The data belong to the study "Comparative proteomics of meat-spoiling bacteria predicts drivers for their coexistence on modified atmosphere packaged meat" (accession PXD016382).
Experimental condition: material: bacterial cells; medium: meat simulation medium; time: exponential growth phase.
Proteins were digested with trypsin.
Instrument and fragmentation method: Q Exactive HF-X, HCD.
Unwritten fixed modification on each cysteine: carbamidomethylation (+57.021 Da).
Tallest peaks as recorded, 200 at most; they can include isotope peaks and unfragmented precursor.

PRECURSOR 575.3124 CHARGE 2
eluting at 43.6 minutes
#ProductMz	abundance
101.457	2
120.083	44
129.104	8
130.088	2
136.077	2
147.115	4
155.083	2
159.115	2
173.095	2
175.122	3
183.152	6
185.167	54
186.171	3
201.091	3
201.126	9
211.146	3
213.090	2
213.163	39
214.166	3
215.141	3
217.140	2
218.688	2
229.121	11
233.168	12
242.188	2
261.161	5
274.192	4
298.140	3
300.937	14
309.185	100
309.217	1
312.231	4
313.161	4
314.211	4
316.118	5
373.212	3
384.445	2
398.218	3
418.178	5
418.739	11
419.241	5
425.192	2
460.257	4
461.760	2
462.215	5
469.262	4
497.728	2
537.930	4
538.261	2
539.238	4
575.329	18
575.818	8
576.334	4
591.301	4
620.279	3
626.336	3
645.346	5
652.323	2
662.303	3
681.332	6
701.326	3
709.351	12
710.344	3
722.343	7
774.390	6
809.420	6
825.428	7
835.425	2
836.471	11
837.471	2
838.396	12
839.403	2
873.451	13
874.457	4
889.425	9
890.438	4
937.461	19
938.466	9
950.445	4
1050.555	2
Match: VIVEGINM[Oxidation]MK 0.55 or VIVEGINMM[Oxidation]K 0.40
Too few site-determining ions to place the modification firmly.
From protein: Large ribosomal subunit protein uL24 (rplX, A0A2R7ZTV3)
Protein positions: 33-42
Taxon: Carnobacterium divergens
Measured neutral mass: 1148.610 Da
Fragment assignments (top candidate): y1-H2O 129.10, y1-NH3 130.09, y1 147.12, a2 185.17, a2 iso1 186.17, b2 213.16, b2 iso1 214.17, b3 312.23, y3 425.19, y4 539.24, y6-CH4SO 645.35, y5 652.32, y6 709.35, y7-CH4SO 774.39, y7 838.40, y7 iso1 839.40, y8 937.46, y8 iso1 938.47, y9 1050.56
Likely also present: AEDIMAMDVR (2+, m/z 575.77): y1 175.12, b2 201.09, y2 274.19, b3 316.12, y5 591.30, y6 722.34, y7 835.43